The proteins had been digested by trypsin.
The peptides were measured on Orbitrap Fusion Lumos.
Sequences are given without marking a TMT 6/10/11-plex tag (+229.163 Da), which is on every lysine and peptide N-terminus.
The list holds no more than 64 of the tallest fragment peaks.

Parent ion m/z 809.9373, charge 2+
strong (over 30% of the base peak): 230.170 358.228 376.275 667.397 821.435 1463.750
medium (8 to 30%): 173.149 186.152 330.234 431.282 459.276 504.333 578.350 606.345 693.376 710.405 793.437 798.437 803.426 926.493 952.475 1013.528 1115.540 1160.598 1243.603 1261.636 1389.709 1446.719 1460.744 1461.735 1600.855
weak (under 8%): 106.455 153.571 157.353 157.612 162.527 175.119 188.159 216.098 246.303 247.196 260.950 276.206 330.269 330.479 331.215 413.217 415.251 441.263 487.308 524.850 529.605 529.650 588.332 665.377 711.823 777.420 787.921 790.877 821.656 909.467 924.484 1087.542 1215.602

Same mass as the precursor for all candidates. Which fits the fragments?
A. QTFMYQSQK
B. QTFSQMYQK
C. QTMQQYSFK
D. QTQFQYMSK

B = QTFSQMYQK. Looking at matched b and y ions, we get 10 for A, 16 for B, 6 for C and 6 for D.

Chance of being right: 0.99
Annotation: 376.28 y1, 504.33 y2, 667.40 y3, 798.44 y4, 926.49 y5, 1013.53 y6, 1160.60 y7, 1261.64 y8, 358.23 b1, 459.28 b2, 606.35 b3, 693.38 b4, 821.44 b5, 952.48 b6, 1115.54 b7, 1243.60 b8, 487.31 y2-NH3, 909.47 y5-NH3, 441.26 b2-H2O, 588.33 b3-H2O, 803.43 b5-H2O, 330.23 a1, 431.28 a2, 578.35 a3, 665.38 a4, 793.44 a5, 924.48 a6, 1087.54 a7, 1215.60 a8, 216.10 internal SQ, 230.17 whole tag